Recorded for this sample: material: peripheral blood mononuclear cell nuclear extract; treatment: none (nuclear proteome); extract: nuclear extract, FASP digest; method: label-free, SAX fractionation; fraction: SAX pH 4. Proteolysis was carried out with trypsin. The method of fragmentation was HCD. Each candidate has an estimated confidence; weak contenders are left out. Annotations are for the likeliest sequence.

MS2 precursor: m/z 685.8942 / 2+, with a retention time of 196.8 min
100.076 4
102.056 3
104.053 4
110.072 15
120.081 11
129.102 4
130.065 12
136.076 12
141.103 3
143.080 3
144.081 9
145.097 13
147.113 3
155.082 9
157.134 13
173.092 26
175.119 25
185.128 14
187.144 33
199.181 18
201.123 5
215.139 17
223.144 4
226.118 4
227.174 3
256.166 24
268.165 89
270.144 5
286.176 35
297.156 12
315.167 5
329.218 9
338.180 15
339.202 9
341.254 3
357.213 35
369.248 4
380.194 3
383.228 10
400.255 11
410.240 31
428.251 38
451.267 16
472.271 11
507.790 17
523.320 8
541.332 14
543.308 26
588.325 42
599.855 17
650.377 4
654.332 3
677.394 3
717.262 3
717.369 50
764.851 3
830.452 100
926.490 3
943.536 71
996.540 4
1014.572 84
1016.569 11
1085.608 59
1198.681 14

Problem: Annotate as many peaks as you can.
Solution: 175.119 is y1; 338.180 is y2; 451.267 is y3; 588.325 is y4; 717.369 is y5; 830.452 is y6; 943.536 is y7; 472.271 is y7++; 1014.572 is y8; 507.790 is y8++; 1085.608 is y9; 543.308 is y9++; 599.855 is y10++; 650.377 is y11++; 173.092 is b2; 286.176 is b3; 357.213 is b4; 428.251 is b5; 541.332 is b6; 155.082 is b2-H2O; 268.165 is b3-H2O; 339.202 is b4-H2O; 410.240 is b5-H2O; 523.320 is b6-H2O; 145.097 is a2; 329.218 is a4; 400.255 is a5; 143.080 is AA internal; 157.134 is LA-CO internal; 185.128 is LA internal; 187.144 is TL-CO internal; 199.181 is II-CO internal; 215.139 is TL internal; 227.174 is II internal; 256.166 is LAA internal; 369.248 is LAAI internal; 380.194 is IEH internal; 102.056 is immonium E; 110.072 is immonium H; 136.076 is immonium Y

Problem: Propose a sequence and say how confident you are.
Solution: ATLAAIIEHLYR
How sure: 99%

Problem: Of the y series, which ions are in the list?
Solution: y1, y2, y3, y4, y5, y6, y7, y8, y9, y10 and y11.

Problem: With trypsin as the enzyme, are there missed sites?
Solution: No.

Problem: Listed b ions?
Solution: b2, b3, b4, b5 and b6.